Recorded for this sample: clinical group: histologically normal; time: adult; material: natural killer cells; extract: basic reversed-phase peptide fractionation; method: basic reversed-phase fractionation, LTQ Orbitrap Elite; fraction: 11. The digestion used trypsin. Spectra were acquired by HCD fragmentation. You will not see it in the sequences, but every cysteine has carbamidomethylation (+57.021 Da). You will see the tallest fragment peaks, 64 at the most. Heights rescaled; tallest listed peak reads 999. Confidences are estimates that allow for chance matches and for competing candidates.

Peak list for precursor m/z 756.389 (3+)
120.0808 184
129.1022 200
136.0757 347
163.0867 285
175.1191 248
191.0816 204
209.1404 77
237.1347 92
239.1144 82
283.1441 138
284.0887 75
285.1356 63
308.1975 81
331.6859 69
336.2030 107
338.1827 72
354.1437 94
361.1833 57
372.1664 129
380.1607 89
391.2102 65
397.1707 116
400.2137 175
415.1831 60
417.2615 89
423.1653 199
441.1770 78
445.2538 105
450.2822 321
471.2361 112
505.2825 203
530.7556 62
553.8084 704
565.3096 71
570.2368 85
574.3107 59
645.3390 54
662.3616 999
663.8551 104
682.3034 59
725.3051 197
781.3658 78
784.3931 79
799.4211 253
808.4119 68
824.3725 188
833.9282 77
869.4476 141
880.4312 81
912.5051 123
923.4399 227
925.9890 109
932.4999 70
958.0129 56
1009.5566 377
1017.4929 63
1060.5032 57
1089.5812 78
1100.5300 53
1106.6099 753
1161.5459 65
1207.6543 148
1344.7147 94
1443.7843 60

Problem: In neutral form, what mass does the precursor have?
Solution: 2266.145 Da = 3 × (m/z − 1.00728).

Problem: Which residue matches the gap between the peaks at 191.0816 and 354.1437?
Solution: Peak-to-peak difference 163.0621; matches tyrosine (Y), residue mass 163.0633.

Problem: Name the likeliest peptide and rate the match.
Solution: [Carbamyl]-FYSFHVVHTPPLHPDFKR, 99%

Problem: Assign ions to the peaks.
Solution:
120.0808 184 immonium F
129.1022 200 ?
136.0757 347 immonium Y
163.0867 285 a1
175.1191 248 y1
191.0816 204 b1
209.1404 77 internal HV-CO
237.1347 92 internal HV
239.1144 82 internal HT
283.1441 138 ?
284.0887 75 ?
285.1356 63 internal FH
308.1975 81 internal PPL
331.6859 69 y5++
336.2030 107 internal HVV
338.1827 72 internal VHT
354.1437 94 b2
361.1833 57 ?
372.1664 129 internal SFH
380.1607 89 ?
391.2102 65 y6-H2O++
397.1707 116 ?
400.2137 175 y6++
415.1831 60 ?
417.2615 89 ?
423.1653 199 b3-H2O
441.1770 78 b3
445.2538 105 internal PPLH
450.2822 321 y3
471.2361 112 internal SFHV
505.2825 203 y8++
530.7556 62 b8++
553.8084 704 y9++
565.3096 71 y4
570.2368 85 b4-H2O
574.3107 59 ?
645.3390 54 y5-NH3
662.3616 999 y5
663.8551 104 y11-H2O++
682.3034 59 ?
725.3051 197 b5
781.3658 78 ?
784.3931 79 ?
799.4211 253 y6
808.4119 68 ?
824.3725 188 b6
833.9282 77 ?
869.4476 141 ?
880.4312 81 ?
912.5051 123 y7
923.4399 227 b7
925.9890 109 ?
932.4999 70 ?
958.0129 56 ?
1009.5566 377 y8
1017.4929 63 ?
1060.5032 57 b8
1089.5812 78 y9-NH3
1100.5300 53 ?
1106.6099 753 y9
1161.5459 65 b9
1207.6543 148 y10
1344.7147 94 y11
1443.7843 60 y12

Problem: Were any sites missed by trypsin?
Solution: 1 missed: after K17.

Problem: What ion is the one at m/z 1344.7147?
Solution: m/z 1344.7147 is y11: the last 11 residues (HTPPLHPDFKR), charge 1+.

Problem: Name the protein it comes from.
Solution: Perforin-1 (PRF1, P14222), residues 178 to 195.